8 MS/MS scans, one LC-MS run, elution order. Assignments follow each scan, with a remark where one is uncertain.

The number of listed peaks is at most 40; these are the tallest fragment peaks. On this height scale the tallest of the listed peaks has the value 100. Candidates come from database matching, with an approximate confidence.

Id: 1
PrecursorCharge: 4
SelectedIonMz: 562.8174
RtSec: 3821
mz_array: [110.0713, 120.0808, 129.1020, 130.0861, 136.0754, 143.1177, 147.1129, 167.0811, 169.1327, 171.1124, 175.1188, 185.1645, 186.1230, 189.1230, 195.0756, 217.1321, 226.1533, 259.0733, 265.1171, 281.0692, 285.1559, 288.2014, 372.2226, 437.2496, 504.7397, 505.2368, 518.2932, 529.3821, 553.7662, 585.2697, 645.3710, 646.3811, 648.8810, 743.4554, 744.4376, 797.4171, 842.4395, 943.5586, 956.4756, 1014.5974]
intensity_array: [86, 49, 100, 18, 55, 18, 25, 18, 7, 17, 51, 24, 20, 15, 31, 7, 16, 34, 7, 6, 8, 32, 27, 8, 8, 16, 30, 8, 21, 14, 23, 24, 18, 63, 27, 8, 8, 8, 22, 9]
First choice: QM(ox)VIDVLHPGKATVPKTEIR
P(correct): 0.90
PTMs: oxidation on M2 | Mass error: -0.2 ppm
Peak identities: 110.07 [imm. H], 175.12 [y1], 186.12 [internal GK], 226.15 [internal PK], 259.07 [b2-NH3], 288.20 [y2], 372.22 [y6^2+], 518.29 [y4], 585.27 [b5-H2O], 646.38 [y5], 648.88 [y12^2+], 743.46 [y6], 797.42 [b7-H2O], 943.56 [y8], 1014.60 [y9]

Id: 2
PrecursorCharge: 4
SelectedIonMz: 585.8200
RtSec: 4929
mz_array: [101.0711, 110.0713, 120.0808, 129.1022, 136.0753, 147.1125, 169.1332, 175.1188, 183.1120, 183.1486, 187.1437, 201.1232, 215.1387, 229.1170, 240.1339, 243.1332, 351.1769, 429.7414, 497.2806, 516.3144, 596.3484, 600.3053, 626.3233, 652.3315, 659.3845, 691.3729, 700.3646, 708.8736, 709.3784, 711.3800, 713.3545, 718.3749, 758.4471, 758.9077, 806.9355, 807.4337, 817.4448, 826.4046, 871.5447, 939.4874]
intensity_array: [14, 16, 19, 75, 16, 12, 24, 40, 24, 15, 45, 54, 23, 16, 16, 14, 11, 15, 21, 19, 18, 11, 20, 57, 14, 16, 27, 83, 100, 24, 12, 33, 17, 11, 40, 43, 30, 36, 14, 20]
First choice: EVLEKQPVLSQTEARDLVER with an M+1 precursor
P(correct): 0.90
PTMs: none
Peak identities: 101.07 [imm. Q], 175.12 [y1], 201.12 [a2], 215.14 [internal LE-CO], 229.12 [b2], 243.13 [internal LE], 429.74 [y7^2+], 516.31 [y4], 600.31 [y10-NH3^2+], 652.33 [y11^2+], 700.36 [y12-NH3^2+], 708.87 [y12^2+], 709.38 [b6-H2O], 806.94 [y14^2+], 807.43 [y14^2+ isotope]

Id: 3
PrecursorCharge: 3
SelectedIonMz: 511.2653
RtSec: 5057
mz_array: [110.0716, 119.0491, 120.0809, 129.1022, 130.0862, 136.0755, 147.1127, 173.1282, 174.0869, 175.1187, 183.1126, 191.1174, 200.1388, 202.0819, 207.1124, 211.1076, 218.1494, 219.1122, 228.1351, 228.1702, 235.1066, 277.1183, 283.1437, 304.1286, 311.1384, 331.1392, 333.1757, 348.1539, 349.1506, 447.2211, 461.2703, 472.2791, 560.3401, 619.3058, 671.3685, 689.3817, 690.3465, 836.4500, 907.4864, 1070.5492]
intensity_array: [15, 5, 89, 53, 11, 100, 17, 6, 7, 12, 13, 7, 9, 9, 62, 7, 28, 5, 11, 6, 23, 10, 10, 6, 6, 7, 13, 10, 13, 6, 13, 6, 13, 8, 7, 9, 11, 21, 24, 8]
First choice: INSFYAFEVKDAK
P(correct): 0.99
PTMs: none | Mass error: +1.5 ppm
Peak identities: 120.08 [imm. F], 129.10 [y1-H2O], 130.09 [y1-NH3], 136.08 [imm. Y], 147.11 [y1], 174.09 [internal NS-CO], 191.12 [internal AF-CO], 200.14 [a2], 202.08 [internal NS], 207.11 [internal SF-CO], 211.11 [b2-NH3], 218.15 [y2], 219.11 [internal AF], 228.14 [b2], 228.17 [internal VK], 235.11 [internal SF], 277.12 [internal FE], 283.14 [internal FY-CO], 311.14 [internal FY], 331.14 [internal NSF-H2O], 333.18 [y3], 348.15 [internal AFE], 349.15 [internal NSF], 447.22 [internal AFEV], 461.27 [y4], 560.34 [y5], 671.37 [y6-H2O], 689.38 [y6], 836.45 [y7], 907.49 [y8], 1070.55 [y9]

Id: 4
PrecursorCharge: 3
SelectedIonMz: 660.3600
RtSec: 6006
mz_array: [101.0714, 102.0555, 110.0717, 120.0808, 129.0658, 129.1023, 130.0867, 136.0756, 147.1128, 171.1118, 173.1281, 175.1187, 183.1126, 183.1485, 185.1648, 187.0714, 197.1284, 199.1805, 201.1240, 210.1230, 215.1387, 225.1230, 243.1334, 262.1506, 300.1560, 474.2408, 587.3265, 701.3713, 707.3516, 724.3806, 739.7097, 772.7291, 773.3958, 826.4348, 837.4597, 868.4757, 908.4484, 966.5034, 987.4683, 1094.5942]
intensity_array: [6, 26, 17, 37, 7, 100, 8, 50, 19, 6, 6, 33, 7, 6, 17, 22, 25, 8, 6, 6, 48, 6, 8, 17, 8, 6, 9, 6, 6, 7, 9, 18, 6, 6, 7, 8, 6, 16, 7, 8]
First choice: EIGELTQLKELHIQGNR with an M+1 precursor
P(correct): 0.90
PTMs: none
Peak identities: 101.07 [imm. Q], 102.06 [a1], 110.07 [imm. H], 175.12 [y1], 215.14 [a2], 225.12 [b2-H2O], 243.13 [b2], 300.16 [b3], 474.24 [y4], 587.33 [y5], 707.35 [y6-NH3], 724.38 [y6], 837.46 [y7], 868.48 [y15^2+], 966.50 [y8], 1094.59 [y9]

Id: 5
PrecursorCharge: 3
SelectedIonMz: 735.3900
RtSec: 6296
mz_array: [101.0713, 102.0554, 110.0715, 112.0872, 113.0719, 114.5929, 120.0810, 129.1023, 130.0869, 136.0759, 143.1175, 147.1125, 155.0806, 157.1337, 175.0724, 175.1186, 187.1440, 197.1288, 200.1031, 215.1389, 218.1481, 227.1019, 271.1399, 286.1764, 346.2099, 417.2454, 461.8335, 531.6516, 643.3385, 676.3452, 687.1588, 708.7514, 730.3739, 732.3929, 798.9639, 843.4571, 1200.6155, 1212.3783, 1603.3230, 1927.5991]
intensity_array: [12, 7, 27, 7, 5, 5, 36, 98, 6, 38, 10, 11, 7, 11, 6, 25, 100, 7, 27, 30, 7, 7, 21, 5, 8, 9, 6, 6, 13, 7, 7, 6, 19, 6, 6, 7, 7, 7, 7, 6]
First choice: TIAQAVYGAKDIELSPEAQAK with an M+1 precursor
P(correct): 0.80
Other candidates: TIAQ(deam)AVYGAKDIELSPEAQAK, probability 0.10
Peak identities for the leading candidate: 101.07 [imm. Q], 102.06 [imm. E], 129.10 [y1-H2O], 130.09 [y1-NH3], 136.08 [imm. Y], 147.11 [y1], 187.14 [a2], 197.13 [b2-H2O], 200.10 [internal AQ], 215.14 [b2], 218.15 [y2], 227.10 [internal PE], 271.14 [internal AQA], 286.18 [b3], 346.21 [y3], 417.25 [y4], 643.34 [y6], 730.37 [y7], 843.46 [y8], 1200.62 [y11]

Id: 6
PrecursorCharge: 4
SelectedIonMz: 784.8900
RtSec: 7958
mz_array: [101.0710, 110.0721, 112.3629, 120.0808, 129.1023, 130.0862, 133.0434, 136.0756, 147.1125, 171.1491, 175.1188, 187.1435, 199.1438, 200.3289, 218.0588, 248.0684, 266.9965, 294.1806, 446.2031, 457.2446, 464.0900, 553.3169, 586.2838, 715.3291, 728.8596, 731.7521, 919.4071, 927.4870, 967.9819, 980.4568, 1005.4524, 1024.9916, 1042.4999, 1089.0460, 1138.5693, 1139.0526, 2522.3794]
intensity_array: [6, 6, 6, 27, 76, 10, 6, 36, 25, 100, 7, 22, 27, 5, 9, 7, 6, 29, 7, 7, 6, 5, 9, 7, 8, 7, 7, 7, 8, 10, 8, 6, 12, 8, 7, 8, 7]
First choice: VVGC(cam)SC(cam)VVVKDYGKESQAKDVIEEYFK
P(correct): 0.90
PTMs: carbamidomethylation on C4 and carbamidomethylation on C6 | Mass error: +1.7 ppm
Peak identities: 101.07 [imm. Q], 120.08 [imm. F], 129.10 [y1-H2O], 130.09 [y1-NH3], 133.04 [imm. C(cam)], 136.08 [imm. Y], 147.11 [y1], 171.15 [a2], 199.14 [b2], 218.06 [internal GC(cam)], 248.07 [internal C(cam)S], 294.18 [y2], 446.20 [internal SC(cam)VV], 457.24 [y3], 586.28 [y4], 715.33 [y5], 728.86 [y12^2+], 927.49 [y7], 1024.99 [y17^2+], 1042.50 [y8], 1089.05 [y18^2+], 1138.57 [y19^2+]

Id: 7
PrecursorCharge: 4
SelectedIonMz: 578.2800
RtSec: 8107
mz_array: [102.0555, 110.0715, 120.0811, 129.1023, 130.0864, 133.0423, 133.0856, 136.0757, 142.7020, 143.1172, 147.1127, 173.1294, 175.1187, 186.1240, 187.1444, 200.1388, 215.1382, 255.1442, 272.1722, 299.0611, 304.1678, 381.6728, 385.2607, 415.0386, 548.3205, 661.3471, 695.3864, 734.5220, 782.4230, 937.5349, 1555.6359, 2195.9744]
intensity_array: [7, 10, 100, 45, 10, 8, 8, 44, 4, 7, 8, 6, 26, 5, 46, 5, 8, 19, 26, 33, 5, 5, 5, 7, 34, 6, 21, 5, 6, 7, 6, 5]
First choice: TIINRFC(cam)YGQC(cam)NSFYIPR with an M+1 precursor
P(correct): 0.90
PTMs: carbamidomethylation on C7 and carbamidomethylation on C11
Peak identities: 120.08 [imm. F], 133.04 [imm. C(cam)], 136.08 [imm. Y], 175.12 [y1], 187.14 [a2], 215.14 [b2], 255.14 [y2-NH3], 272.17 [y2], 385.26 [y3], 548.32 [y4], 695.39 [y5], 782.42 [y6]

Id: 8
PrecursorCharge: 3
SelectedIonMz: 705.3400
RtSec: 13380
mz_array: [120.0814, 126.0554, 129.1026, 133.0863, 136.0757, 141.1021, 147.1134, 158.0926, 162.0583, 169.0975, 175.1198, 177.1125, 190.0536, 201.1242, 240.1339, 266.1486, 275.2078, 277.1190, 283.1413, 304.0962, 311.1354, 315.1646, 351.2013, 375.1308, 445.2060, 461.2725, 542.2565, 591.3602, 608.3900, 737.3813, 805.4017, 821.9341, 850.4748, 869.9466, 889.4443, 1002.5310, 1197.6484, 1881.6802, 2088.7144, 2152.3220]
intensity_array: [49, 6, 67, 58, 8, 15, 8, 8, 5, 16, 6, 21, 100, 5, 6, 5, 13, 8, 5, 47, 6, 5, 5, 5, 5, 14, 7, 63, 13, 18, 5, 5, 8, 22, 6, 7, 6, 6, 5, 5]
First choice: (carb)-M(ox)NAPPAFESFLLFEGEKK
P(correct): 0.90
PTMs: carbamylation on the N-terminus and oxidation on M1 | Mass error: -9.9 ppm
Peak identities: 120.08 [imm. F], 129.10 [y1-H2O], 147.11 [y1], 266.15 [internal APP], 275.21 [y2], 283.14 [internal NAP], 315.16 [internal GEK], 445.21 [internal PAFE], 461.27 [y4], 737.38 [y6], 850.47 [y7], 869.95 [y15^2+], 1197.65 [y10]

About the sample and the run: Source species: Homo sapiens. Sample details: material: primary fibroblasts; treatment: untreated control; extract: nuclear protein fraction; method: LC-MS/MS Q Exactive, data-dependent, label-free. Proteins were cut into peptides with trypsin. Fragmentation mode: HCD.